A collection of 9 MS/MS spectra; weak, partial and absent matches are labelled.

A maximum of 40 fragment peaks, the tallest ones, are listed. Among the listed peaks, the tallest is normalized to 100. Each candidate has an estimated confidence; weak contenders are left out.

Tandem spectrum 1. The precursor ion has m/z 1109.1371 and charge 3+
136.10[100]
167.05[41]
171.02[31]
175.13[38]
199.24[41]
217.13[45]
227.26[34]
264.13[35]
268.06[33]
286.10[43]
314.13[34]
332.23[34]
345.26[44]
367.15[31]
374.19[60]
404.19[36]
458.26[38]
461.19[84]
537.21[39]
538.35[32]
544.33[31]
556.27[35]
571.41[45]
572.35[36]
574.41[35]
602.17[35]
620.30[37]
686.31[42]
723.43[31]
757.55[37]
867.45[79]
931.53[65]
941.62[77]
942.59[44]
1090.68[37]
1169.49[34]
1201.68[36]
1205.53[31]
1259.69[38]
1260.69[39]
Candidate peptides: unassigned

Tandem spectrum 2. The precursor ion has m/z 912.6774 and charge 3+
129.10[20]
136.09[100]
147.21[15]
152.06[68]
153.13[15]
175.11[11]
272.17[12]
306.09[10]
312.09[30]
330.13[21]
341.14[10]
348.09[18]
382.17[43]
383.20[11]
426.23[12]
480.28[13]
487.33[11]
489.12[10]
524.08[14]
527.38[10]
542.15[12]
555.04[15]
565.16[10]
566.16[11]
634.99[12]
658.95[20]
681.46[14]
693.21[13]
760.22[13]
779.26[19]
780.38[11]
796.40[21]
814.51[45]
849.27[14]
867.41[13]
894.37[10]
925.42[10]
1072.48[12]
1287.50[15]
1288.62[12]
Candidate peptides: none found

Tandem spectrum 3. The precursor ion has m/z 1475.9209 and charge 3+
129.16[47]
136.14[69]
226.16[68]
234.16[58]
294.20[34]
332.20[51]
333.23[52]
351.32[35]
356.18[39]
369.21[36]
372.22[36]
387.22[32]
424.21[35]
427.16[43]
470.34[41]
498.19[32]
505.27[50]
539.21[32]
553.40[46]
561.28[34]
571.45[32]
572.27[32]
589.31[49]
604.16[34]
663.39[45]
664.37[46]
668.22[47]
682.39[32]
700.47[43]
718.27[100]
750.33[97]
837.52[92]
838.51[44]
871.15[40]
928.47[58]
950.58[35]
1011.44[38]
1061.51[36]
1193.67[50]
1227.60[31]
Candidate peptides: not identified

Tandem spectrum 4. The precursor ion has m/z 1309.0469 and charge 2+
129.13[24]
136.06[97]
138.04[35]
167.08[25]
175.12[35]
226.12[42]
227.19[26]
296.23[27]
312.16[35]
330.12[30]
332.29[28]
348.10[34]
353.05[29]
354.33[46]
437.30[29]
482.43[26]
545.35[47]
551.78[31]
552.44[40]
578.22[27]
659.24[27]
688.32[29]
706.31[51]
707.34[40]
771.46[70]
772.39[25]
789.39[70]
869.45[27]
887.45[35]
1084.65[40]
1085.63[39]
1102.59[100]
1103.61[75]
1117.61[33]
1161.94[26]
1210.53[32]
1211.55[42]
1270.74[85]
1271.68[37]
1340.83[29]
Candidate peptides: no reliable match

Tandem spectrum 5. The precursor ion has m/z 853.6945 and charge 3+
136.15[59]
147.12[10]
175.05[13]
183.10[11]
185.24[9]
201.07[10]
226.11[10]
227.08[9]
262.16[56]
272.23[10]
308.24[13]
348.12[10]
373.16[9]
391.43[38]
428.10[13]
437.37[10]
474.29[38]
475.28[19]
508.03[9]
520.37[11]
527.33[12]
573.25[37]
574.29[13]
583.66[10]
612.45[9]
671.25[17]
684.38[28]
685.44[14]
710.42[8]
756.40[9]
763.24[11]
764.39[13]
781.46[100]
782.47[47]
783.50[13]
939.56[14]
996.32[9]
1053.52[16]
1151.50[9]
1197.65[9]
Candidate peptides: none found

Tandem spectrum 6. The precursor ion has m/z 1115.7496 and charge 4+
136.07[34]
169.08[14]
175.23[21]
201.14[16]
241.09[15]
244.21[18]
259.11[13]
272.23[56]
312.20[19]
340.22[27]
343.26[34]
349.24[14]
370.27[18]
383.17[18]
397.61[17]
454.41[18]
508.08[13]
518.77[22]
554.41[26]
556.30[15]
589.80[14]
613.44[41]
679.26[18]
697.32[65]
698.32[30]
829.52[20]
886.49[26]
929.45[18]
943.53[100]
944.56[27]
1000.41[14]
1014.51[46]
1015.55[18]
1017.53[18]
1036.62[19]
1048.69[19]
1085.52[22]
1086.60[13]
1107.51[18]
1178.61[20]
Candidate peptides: no reliable match

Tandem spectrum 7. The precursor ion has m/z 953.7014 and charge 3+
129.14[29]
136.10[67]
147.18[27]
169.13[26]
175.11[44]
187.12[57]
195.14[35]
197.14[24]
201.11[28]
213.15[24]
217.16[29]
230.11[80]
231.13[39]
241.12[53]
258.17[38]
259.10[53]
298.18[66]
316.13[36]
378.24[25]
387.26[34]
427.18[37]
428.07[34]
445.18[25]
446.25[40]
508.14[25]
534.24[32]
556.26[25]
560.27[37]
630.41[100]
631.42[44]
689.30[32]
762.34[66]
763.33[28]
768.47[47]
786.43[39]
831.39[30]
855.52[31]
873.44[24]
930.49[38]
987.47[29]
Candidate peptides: unidentified

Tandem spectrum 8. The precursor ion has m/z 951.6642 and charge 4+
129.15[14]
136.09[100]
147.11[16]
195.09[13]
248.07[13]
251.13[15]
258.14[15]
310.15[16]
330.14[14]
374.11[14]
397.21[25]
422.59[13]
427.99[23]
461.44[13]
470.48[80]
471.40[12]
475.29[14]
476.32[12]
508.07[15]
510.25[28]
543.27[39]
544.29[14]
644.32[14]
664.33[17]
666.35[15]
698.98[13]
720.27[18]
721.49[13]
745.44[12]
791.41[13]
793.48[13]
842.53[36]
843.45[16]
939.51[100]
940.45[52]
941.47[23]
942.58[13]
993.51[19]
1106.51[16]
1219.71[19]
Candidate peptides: unknown

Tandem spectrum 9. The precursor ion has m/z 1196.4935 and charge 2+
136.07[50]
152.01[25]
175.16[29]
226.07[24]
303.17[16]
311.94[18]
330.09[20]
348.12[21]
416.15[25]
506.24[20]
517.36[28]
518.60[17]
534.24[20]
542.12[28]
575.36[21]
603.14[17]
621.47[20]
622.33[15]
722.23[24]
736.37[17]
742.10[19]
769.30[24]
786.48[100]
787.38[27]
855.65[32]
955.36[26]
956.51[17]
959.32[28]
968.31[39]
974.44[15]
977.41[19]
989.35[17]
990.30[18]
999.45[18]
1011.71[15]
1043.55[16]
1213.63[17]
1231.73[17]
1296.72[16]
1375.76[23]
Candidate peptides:
  SSS(+79.97)PGAGGGHSTSTSTS(+79.97)PATTLQR (prob. 20%)
  SSS(+79.97)PGAGGGHSTSTS(+79.97)TSPATTLQR (prob. 10%)
  SS(+79.97)SPGAGGGHSTSTSTS(+79.97)PATTLQR (prob. 10%)
  S(+79.97)SSPGAGGGHSTSTSTS(+79.97)PATTLQR (prob. 10%)
Localization is not certain.
Assignments, assuming the first: 175.16 (y_1 or b_2), 303.17 (y_2), 416.15 (y_3), 517.36 (y_4), 786.48 (y_7), 787.38 (y_7 M+1), 855.65 (y_8-H3PO4), 977.41 (y_20^2 or y_21-H3PO4^2), 1043.55 (y_10-H3PO4), 1231.73 (y_12-H3PO4)

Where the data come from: The sample was sourced from Mus musculus. Recorded on Orbitrap Fusion Lumos. The fragment scans are low resolution (about ±0.5 m/z).